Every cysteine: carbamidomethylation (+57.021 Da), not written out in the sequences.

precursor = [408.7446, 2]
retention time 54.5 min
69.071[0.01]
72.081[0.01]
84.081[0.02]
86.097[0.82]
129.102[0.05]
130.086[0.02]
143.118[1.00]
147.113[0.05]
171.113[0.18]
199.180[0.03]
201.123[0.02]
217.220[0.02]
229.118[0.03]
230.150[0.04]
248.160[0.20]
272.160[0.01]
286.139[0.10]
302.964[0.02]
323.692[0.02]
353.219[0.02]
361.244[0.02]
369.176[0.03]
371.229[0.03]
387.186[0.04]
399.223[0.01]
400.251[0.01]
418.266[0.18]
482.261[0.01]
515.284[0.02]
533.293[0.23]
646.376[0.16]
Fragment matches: y_1 +K 147.113; y_2 +T 248.160; y_3 +L 361.244; y_4 +G 418.266; y_5 +D 533.293; y_6 +I 646.376; y_6^2+ 323.692; b_2 +GL 171.113; b_4 +ID 399.223; y_1-H2O 129.102; y_1-NH3 130.086; y_2-H2O 230.150; y_4-H2O 400.251; y_4-NH3^2+ 201.123; y_5-H2O 515.284; y_7-H2O^2+ 371.229; a_2 143.118; internal ID 229.118; internal GLT 272.160; internal IDG 286.139; internal DGLT 387.186; imm K-NH3 84.081; imm L/I 86.097
Best candidate: GLIDGLTK
How sure: very high, 99%
Molecular formula: C36H65N9O12
Intensity explained: 96%
Cleavages seen: 6 of 7
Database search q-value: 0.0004
Observed mass: 815.475 Da
Order not fixed by the main ion series: G1-L2

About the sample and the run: The sample originates from Homo sapiens. Sample conditions: strain: HEK293; material: cells; extract: FLAG immunoprecipitation. Protease: trypsin. Precursors were fragmented using HCD; instrument: Q Exactive HF.